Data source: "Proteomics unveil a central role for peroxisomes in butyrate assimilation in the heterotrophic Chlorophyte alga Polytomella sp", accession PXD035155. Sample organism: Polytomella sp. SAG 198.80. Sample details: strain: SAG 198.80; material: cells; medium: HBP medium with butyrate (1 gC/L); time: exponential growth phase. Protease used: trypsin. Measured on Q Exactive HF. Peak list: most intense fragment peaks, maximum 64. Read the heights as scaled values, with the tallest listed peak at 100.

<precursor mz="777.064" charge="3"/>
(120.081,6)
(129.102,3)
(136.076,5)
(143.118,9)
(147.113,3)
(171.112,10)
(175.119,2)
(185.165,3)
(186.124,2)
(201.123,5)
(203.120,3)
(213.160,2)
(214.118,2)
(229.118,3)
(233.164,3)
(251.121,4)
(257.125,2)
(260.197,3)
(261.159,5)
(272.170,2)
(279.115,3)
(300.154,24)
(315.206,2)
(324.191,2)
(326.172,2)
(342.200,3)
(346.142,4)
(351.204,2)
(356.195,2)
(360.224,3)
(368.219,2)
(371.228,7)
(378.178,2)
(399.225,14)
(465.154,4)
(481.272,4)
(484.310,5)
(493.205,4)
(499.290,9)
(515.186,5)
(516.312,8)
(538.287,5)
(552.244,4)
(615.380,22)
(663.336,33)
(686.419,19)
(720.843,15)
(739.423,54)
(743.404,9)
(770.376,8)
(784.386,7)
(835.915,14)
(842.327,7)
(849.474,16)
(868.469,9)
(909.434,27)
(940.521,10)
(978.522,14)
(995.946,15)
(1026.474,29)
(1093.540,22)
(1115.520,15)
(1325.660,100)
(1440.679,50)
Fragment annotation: y1 = 147.113 | y2 = 260.197 | y4 = 516.312 | y5 = 615.380 | y6 = 686.419 | y7 = 849.474 | y8 = 978.522 | y9 = 1115.520 | y11 = 1325.660 | y11++ = 663.336 | y12 = 1440.679 | y12++ = 720.843 | y13++ = 770.376 | y14++ = 835.915 | y15++ = 909.434 | b2 = 171.112 | b3 = 300.154 | b4 = 399.225 | y1-H2O = 129.102 | y3-NH3 = 371.228 | y4-NH3 = 499.290 | a2 = 143.118 | int VL-CO = 185.165 | int EV-CO = 201.123 | int VL = 213.160 | int EV = 229.118 | int LF-CO = 233.164 | int FM-CO = 251.121 | int QQ = 257.125 | int LF = 261.159 | int FM = 279.115 | int LEV-H2O = 324.191 | int DPI = 326.172 | int LEV = 342.200 | int MVD = 346.142 | int VLF = 360.224 | immonium F = 120.081 | immonium Y = 136.076
Candidate peptides:
- GLEVLFMVDPIDEYAVQQLK, carrying a sodium ion in place of a proton (+21.982 Da) at an undetermined site (90%)
Measured neutral mass: 2328.170 Da